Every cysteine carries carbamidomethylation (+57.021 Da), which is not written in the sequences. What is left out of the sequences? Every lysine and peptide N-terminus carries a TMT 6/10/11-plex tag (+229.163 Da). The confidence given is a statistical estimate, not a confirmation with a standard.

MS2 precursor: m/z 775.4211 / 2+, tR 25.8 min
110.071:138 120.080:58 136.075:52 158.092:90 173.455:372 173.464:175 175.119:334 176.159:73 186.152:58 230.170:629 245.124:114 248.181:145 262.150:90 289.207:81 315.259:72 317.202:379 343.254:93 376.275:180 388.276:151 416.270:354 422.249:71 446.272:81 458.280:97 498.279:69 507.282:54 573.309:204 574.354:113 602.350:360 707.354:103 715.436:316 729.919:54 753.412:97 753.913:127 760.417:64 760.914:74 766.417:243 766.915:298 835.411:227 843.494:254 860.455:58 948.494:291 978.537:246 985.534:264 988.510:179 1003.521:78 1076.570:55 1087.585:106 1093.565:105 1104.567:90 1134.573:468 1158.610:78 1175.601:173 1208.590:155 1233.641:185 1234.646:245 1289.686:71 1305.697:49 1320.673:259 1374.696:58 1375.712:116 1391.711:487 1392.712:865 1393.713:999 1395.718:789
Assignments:
y1 +R: 175.12
y2 +S: 262.15
y4 +AI: 446.27
y6 +CT: 707.35
y7 +Q: 835.41
y8 +L: 948.49
y9 +W: 1134.57
y10 +V: 1233.64
b1 +S: 317.20
b2 +V: 416.27
b3 +W: 602.35
b4 +L: 715.44
b5 +Q: 843.49
b6 +C: 1003.52
b7 +T: 1104.57
b8 +A: 1175.60
b10 +IS: 1375.71
y1-NH3: 158.09
y2-NH3: 245.12
a1: 289.21
a2: 388.28
a3: 574.35
a7: 1076.57
parent-H2O^2+: 766.42
parent-NH3^2+: 766.92
intact tag: 230.17
y10 13C: 1234.65
Candidates, best first:
* SVWLQCTAISR (prob. 0.99)
PTMs: only the fixed ones
Chemical formula: C65[13C]4H113N18[15N]O19S
Monoisotopic mass: 1548.8285 Da
Precursor error: -0.6 ppm
Protein match: Carboxypeptidase E (CPE, P16870)
Location: 65-75
Species: Homo sapiens
Neutral mass: 1548.828 Da
Residues the ladder does not order: none

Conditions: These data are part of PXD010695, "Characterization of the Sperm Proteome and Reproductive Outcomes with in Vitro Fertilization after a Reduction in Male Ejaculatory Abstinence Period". Organism(s): Homo sapiens. The sample: material: sperm from semen; clinical group: normal. Proteolysis was carried out with trypsin. The measurements used Orbitrap Fusion as the mass spectrometer and HCD for fragmentation.